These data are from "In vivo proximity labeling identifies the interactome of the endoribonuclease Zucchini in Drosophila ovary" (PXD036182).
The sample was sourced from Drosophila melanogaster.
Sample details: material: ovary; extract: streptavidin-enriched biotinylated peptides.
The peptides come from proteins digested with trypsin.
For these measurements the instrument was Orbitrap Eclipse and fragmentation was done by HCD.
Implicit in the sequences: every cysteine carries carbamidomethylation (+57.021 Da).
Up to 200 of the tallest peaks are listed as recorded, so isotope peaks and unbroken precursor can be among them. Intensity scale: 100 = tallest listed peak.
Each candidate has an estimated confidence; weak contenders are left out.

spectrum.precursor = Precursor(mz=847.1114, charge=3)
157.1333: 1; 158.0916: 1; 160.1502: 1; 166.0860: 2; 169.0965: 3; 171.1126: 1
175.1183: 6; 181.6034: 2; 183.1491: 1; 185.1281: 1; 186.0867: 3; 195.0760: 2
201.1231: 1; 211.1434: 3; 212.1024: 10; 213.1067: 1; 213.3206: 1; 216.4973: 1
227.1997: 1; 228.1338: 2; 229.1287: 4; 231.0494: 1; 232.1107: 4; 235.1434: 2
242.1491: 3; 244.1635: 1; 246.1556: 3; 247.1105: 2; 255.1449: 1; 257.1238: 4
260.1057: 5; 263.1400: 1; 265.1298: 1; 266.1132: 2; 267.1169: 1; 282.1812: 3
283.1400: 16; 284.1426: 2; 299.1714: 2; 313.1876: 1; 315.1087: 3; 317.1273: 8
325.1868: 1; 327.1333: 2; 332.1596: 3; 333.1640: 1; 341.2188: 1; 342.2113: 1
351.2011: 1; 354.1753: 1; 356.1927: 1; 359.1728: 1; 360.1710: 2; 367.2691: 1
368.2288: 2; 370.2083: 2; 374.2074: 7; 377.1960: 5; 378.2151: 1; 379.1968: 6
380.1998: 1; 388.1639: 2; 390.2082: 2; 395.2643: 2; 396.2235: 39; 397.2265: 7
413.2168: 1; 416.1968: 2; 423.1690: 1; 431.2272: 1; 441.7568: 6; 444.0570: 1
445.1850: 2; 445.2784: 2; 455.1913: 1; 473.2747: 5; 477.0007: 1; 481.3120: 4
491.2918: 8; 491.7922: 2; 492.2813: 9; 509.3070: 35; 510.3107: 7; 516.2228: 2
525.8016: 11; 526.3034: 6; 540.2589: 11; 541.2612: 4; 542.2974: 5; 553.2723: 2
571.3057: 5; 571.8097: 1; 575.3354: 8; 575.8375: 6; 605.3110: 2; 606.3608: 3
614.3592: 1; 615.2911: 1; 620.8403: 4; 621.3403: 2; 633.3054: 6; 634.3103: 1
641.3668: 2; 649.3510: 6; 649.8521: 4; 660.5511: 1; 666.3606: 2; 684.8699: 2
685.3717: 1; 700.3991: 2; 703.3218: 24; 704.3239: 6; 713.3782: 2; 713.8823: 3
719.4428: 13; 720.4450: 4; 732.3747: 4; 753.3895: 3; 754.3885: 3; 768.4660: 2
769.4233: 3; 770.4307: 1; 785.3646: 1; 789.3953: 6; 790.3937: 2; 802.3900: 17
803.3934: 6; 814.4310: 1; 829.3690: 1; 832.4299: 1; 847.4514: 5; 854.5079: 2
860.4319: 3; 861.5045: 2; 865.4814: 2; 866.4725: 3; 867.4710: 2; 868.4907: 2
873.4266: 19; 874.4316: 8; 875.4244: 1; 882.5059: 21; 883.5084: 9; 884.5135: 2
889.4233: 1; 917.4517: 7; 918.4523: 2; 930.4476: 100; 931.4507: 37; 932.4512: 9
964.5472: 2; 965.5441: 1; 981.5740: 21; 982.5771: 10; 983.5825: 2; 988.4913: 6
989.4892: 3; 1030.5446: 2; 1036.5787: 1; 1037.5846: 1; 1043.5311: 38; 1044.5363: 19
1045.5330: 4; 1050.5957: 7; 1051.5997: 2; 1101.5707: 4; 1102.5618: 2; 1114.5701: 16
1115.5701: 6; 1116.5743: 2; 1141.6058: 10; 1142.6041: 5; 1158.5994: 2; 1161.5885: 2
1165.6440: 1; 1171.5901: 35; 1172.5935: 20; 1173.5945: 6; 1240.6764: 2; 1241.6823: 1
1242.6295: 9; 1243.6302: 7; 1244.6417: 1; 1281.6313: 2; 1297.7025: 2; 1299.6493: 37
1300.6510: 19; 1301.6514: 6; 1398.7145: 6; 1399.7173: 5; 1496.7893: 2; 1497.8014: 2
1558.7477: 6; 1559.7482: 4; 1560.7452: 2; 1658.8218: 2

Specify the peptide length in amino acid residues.
The peptide has 24 residues.

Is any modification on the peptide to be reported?
None to report.

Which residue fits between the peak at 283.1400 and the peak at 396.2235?
Spacing 113.0835 -> leucine or isoleucine (L/I), residue mass 113.0841.

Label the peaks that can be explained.
175.1183 (y1+ +R); 246.1556 (y2+ +A); 377.1960 (y3+ +M); 540.2589 (y4+ +Y); 703.3218 (y5+ +Y); 802.3900 (y6+ +V); 873.4266 (y7+ +A); 930.4476 (y8+ +G); 1043.5311 (y9+ +I); 1114.5701 (y10+ +A); 1171.5901 (y11+ +G); 1242.6295 (y12+ +A); 1299.6493 (y13+ +G); 1398.7145 (y14+ +V); 1558.7477 (y15+ +C); 212.1024 (b2+ +NP); 283.1400 (b3+ +A); 396.2235 (b4+ +L); 509.3070 (b5+ +I); 606.3608 (b6+ +P); 719.4428 (b7+ +L); 882.5059 (b8+ +Y); 981.5740 (b9+ +V); 1141.6058 (b10+ +C); 1240.6764 (b11+ +V); 1297.7025 (b12+ +G); 1496.7893 (b15+ +AGA); 158.0916 (y1-NH3+); 229.1287 (y2-NH3+); 360.1710 (y3-NH3+); 785.3646 (y6-NH3+); 195.0760 (b2-NH3+); 265.1298 (b3-H2O+); 266.1132 (b3-NH3+); 378.2151 (b4-H2O+); 379.1968 (b4-NH3+); 491.2918 (b5-H2O+); 492.2813 (b5-NH3+); 865.4814 (b8-NH3+); 964.5472 (b9-NH3+); 255.1449 (a3+); 368.2288 (a4+); 481.3120 (a5+); 854.5079 (a8+); 157.1333 (int. AL-CO); 169.0965 (int. PA); 171.1126 (int. IG); 183.1491 (int. IP-CO); 185.1281 (int. AL); 186.0867 (int. GAG); 211.1434 (int. IP); 228.1338 (int. VGA); 232.1107 (int. VC-CO); 235.1434 (int. YV-CO); 242.1491 (int. GAI); 257.1238 (int. GAGA); 260.1057 (int. VC); 263.1400 (int. YV); 282.1812 (int. PAL); 299.1714 (int. GAIG); 313.1876 (int. AGAI); 317.1273 (int. CVG); 327.1333 (int. YY); 341.2188 (int. IGAV); 359.1728 (int. VCV); 374.2074 (int. PLY); 388.1639 (int. CVGA); 395.2643 (int. PALI); 416.1968 (int. VCVG); 423.1690 (int. YVC); 473.2747 (int. PLYV); 633.3054 (int. PLYVC); 732.3747 (int. PLYVCV); 213.1067 (b2+ isotope); 267.1169 (b3-NH3+ isotope); 284.1426 (b3+ isotope); 380.1998 (b4-NH3+ isotope); 397.2265 (b4+ isotope); 510.3107 (b5+ isotope); 541.2612 (y4+ isotope); 634.3103 (int. PLYVC isotope); 704.3239 (y5+ isotope); 720.4450 (b7+ isotope); 803.3934 (y6+ isotope); 874.4316 (y7+ isotope); 883.5084 (b8+ isotope); 884.5135 (b8+ 2nd isotope); 931.4507 (y8+ isotope); 932.4512 (y8+ 2nd isotope); 965.5441 (b9-NH3+ isotope); 982.5771 (b9+ isotope); 983.5825 (b9+ 2nd isotope); 1044.5363 (y9+ isotope); 1045.5330 (y9+ 2nd isotope); 1115.5701 (y10+ isotope); 1116.5743 (y10+ 2nd isotope); 1142.6041 (b10+ isotope); 1172.5935 (y11+ isotope); 1173.5945 (y11+ 2nd isotope); 1241.6823 (b11+ isotope); 1243.6302 (y12+ isotope); 1244.6417 (y12+ 2nd isotope); 1300.6510 (y13+ isotope); 1301.6514 (y13+ 2nd isotope); 1399.7173 (y14+ isotope); 1497.8014 (b15+ isotope); 1559.7482 (y15+ isotope); 1560.7452 (y15+ 2nd isotope)

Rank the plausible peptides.
NPALIPLYVCVGAGAIGAVYYMAR
Match confidence: 99%

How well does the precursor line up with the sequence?
Since the calculated m/z is 847.1115, the error works out to -0.1 ppm.

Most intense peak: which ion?
The annotation at m/z 930.4476 is y8+, which stands for the last 8 residues (GAVYYMAR), charge 1+.